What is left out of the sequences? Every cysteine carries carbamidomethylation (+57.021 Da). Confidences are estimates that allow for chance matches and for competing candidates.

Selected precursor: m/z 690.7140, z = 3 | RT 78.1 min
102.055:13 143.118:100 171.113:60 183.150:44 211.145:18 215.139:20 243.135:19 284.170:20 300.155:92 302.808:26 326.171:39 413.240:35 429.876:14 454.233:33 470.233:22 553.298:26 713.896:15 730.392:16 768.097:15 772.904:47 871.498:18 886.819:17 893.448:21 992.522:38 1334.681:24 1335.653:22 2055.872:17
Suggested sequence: GIELIPLDQVVYFIADHK
Confidence: 99%
Calculated mass: 2069.1197 Da | Cleavages seen: 10 of 17 | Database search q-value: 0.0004 | Measured neutral mass: 2069.120 Da | Residues whose order the peaks leave open: G1-I2, P6-L7, D8-V10, F13-I14, A15-D16, H17-K18
Peak annotations:
y2: 284.170
y4: 470.233
y6: 730.392
y7: 893.448
y8: 992.522
y11: 1334.681
y13(2+): 772.904
b2: 171.113
b3: 300.155
b4: 413.240
a2: 143.118
int IP-CO: 183.150
int IP: 211.145
int IE-CO: 215.139
int IE: 243.135
int PLD: 326.171
int PLDQ: 454.233
int PLDQV: 553.298
imm E: 102.055

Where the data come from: Protease: trypsin.